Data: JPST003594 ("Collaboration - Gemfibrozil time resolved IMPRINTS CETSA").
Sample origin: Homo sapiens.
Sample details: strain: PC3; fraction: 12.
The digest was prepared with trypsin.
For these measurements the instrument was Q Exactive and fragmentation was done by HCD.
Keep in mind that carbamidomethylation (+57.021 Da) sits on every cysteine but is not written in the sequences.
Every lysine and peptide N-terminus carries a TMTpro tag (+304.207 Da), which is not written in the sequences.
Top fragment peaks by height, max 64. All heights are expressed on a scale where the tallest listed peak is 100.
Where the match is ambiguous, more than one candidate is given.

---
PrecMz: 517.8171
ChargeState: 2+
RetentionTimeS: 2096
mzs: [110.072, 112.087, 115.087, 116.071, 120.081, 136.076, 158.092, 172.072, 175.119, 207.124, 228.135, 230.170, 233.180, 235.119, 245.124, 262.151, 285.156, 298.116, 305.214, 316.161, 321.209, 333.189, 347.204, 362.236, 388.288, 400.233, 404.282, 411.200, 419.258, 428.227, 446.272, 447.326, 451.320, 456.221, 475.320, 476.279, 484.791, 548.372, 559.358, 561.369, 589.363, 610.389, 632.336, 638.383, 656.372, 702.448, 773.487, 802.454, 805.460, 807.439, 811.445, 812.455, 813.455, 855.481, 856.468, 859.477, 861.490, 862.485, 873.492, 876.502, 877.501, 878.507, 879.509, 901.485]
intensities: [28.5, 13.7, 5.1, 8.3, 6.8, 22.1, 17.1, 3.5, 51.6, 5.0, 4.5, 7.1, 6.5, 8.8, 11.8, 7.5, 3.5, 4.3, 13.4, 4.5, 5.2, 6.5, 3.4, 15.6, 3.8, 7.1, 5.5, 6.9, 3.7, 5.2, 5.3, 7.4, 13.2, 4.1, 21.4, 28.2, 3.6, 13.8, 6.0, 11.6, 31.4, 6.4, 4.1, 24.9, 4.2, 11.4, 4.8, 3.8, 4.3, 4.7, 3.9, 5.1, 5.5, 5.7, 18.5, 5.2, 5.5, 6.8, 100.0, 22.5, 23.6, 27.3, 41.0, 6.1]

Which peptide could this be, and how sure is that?
GNILASR (confidence 0.99)

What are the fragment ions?
175.119 = y1, 262.151 = y2, 333.189 = y3, 446.272 = y4, 559.358 = y5, 362.236 = b1, 476.279 = b2, 589.363 = b3, 702.448 = b4, 773.487 = b5, 158.092 = y1-NH3, 245.124 = y2-NH3, 316.161 = y3-NH3, 656.372 = y6-NH3, 561.369 = a3, 112.087 = immonium R-NH3, 305.214 = cleaved tag

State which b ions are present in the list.
b1, b2, b3, b4 and b5.